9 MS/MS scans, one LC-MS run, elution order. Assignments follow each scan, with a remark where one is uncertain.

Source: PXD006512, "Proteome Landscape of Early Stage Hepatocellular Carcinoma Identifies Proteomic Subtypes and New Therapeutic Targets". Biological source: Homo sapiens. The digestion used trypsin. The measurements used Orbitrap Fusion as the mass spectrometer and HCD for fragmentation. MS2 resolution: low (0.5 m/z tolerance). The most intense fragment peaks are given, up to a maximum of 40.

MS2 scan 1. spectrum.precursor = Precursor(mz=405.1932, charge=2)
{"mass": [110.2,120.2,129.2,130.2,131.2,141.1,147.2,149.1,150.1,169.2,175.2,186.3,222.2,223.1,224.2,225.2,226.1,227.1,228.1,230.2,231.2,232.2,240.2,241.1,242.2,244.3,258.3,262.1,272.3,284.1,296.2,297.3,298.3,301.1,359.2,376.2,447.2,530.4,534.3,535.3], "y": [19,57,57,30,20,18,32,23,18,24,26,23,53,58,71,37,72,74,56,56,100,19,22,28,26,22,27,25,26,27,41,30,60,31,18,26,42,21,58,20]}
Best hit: QFSANDK
Match confidence: strong
Protein match: Phosphoglucomutase-1 (PGM1, P36871)
Annotated peaks: imm. F 120.2, y1-H2O 129.2, y1 147.2, y4²⁺ 224.2, b2-H2O 258.3, y2 262.1, y3-NH3 359.2, y3 376.2, y4 447.2, y5 534.3, y5 13C 535.3

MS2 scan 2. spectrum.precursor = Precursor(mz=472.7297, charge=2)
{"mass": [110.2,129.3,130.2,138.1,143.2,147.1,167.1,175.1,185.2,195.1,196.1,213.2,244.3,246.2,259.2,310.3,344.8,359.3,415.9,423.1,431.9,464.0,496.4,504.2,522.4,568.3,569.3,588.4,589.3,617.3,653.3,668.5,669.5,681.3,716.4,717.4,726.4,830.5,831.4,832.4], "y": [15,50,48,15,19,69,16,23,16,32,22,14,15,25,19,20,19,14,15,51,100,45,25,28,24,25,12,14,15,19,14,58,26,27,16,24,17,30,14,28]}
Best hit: none found

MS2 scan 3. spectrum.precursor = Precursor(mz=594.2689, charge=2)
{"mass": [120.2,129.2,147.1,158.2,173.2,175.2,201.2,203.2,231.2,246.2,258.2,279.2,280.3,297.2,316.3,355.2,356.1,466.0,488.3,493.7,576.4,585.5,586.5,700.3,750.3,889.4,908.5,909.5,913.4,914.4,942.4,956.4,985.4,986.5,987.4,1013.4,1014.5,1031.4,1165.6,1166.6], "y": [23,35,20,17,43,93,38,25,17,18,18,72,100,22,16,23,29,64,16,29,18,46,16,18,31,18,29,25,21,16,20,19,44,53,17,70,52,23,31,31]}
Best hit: not identified

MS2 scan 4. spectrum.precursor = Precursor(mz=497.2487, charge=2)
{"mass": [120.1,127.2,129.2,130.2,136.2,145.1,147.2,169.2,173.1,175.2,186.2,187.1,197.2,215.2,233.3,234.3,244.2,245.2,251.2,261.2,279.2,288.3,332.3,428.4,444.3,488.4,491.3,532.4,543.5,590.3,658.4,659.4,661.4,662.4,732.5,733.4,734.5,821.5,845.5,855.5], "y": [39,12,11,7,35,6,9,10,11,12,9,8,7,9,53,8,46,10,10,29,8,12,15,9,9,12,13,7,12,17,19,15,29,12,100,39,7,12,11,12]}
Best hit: GDYDVTVPK
Match confidence: strong
Protein match: Neuroblast differentiation-associated protein AHNAK (AHNAK, Q09666)
Annotated peaks: y1-H2O 129.2, imm. Y 136.2, a2 145.1, y1 147.2, b2 173.1, y2 244.2, y4 444.3, prec-H2O²⁺ 488.4, b5-H2O 532.4, y5 543.5, y6 658.4, y7 821.5

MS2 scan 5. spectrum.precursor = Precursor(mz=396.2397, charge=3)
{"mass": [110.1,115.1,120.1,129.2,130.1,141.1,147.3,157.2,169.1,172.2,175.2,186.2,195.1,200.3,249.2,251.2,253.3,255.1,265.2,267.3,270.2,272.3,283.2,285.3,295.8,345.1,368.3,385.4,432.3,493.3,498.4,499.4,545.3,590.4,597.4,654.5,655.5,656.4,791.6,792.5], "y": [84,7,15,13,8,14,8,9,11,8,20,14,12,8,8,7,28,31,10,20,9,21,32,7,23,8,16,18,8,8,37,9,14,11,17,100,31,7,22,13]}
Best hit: no reliable match

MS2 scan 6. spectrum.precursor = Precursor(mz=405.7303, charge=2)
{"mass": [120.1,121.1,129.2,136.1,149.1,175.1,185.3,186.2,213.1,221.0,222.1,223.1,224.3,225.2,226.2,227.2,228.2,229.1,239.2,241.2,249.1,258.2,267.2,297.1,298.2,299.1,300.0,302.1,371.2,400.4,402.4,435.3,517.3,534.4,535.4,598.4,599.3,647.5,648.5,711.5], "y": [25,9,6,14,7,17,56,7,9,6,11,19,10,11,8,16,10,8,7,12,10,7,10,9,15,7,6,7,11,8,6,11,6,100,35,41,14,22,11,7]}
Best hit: unassigned

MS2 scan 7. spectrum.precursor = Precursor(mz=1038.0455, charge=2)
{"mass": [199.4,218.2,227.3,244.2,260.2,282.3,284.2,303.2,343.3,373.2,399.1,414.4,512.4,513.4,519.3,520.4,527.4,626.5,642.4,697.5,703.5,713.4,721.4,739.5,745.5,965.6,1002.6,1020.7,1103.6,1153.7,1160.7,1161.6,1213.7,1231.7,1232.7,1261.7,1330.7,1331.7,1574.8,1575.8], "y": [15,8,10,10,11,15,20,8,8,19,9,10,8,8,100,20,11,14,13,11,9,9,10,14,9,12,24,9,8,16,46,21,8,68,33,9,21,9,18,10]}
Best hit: unassigned

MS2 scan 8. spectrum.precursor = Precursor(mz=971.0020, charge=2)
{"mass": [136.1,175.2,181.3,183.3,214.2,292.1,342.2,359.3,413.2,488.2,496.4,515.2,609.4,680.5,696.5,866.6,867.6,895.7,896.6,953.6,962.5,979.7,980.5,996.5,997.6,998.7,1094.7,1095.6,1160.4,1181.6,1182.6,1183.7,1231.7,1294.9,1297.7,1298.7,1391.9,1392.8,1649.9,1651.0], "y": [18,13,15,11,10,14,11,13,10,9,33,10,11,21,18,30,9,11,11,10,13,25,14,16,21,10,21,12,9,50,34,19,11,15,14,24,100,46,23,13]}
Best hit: not identified

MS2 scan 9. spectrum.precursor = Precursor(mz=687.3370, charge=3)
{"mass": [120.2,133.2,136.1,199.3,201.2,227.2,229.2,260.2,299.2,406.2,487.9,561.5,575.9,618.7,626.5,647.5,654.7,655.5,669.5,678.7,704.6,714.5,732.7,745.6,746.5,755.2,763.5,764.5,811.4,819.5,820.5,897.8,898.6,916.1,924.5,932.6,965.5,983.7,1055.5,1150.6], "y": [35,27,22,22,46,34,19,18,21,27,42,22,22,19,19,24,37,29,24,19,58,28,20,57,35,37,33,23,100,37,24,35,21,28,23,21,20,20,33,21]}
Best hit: not identified